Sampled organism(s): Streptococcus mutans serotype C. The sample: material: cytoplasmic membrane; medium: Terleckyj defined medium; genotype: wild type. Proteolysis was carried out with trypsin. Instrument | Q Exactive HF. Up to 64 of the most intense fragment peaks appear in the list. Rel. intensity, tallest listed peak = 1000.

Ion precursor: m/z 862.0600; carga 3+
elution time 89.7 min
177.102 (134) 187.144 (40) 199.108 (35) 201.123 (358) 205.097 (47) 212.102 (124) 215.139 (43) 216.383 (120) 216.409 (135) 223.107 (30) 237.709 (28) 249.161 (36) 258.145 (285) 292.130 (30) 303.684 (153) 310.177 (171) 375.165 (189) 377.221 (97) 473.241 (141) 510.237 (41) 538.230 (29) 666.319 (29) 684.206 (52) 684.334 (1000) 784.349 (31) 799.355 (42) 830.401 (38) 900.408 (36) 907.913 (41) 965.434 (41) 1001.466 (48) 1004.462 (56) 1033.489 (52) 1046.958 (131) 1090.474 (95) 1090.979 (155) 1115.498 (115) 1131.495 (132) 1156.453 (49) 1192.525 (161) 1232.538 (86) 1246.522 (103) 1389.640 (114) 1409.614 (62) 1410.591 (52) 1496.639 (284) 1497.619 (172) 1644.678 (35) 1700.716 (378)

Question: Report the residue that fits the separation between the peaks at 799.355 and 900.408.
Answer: Gap 101.053: threonine (T), residue mass 101.048.

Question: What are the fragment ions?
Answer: 310.177 = y2 +YK; 473.241 = y3 +Y; 684.334 = y5 +PN; 799.355 = y6 +D; 900.408 = y7 +T; 1001.466 = y8 +T; 1115.498 = y9 +N; 907.913 = y14++; 965.434 = y15++ +D; 1046.958 = y16++ +Y; 1090.474 = y17++ +S; 1192.525 = y19++ +GF; 201.123 = b2 +SL; 258.145 = b3 +G; 177.102 = int. GF-CO; 205.097 = int. GF; 212.102 = int. PN; 292.130 = int. GFS; 375.165 = int. PNY; 538.230 = int. PNYY; 1090.979 = y17++ M+1

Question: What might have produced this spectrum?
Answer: SLGFSYDWDREINTTDPNYYK (very strong)